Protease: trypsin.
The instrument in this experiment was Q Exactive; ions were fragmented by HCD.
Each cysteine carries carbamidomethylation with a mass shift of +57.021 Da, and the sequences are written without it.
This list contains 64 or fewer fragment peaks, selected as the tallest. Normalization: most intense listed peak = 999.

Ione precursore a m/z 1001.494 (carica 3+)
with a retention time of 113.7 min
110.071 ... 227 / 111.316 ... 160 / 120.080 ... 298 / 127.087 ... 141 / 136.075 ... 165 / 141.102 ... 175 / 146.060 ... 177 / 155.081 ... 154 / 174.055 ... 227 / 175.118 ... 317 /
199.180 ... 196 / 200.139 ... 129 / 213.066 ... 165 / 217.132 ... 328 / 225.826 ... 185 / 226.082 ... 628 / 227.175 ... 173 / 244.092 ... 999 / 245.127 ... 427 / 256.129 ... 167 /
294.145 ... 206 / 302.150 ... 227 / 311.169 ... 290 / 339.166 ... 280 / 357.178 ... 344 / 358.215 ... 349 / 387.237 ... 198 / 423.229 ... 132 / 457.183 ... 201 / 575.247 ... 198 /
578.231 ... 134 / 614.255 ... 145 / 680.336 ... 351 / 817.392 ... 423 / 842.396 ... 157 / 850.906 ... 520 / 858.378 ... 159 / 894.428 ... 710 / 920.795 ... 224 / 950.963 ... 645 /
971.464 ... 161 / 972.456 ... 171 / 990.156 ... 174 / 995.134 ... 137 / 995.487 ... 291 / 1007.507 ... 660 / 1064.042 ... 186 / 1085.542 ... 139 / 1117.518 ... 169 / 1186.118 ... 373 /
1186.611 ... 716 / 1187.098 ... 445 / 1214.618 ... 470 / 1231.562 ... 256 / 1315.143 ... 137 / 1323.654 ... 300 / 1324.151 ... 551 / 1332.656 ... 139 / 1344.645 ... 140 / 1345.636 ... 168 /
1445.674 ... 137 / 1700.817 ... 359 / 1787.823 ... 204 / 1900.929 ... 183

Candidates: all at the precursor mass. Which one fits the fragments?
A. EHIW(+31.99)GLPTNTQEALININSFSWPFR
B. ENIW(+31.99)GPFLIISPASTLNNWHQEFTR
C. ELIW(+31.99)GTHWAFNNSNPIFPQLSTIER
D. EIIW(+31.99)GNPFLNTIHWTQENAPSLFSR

B, ENIW(+31.99)GPFLIISPASTLNNWHQEFTR.

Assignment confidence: 90%
Explained peaks: 110.071 [Imm-H] | 120.080 [Imm-F] | 127.087 [internal GP-CO] | 155.081 [internal GP] | 175.118 [y_1] | 199.180 [internal LI-CO] | 217.132 [internal PF-CO] | 226.082 [b_2-H2O] | 227.175 [internal LI] | 244.092 [b_2] | 245.127 [internal PF] | 256.129 [internal SPA] | 302.150 [internal GPF] | 339.166 [b_3-H2O] | 357.178 [b_3] | 358.215 [internal PFL] | 423.229 [y_3] | 575.247 [b_4] | 614.255 [b_5-H2O] | 680.336 [y_5] | 817.392 [y_6] | 842.396 [y_14-NH3(2+)] | 850.906 [y_14(2+)] | 858.378 [b_7-H2O] | 894.428 [y_15(2+)] | 950.963 [y_16(2+)] | 971.464 [b_8-H2O] | 972.456 [b_8-NH3] | 995.487 [prec-H2O(3+)] | 1007.507 [y_17(2+)] | 1064.042 [y_18(2+)] | 1085.542 [b_9-NH3] | 1117.518 [y_8] | 1186.118 [y_20(2+)] | 1186.611 [y_20(2+)+i] | 1214.618 [y_21(2+)] | 1231.562 [y_9] | 1315.143 [y_22-NH3(2+)] | 1323.654 [y_22(2+)] | 1324.151 [y_22(2+)+i] | 1344.645 [y_10] | 1445.674 [y_11] | 1700.817 [y_14] | 1787.823 [y_15] | 1900.929 [y_16]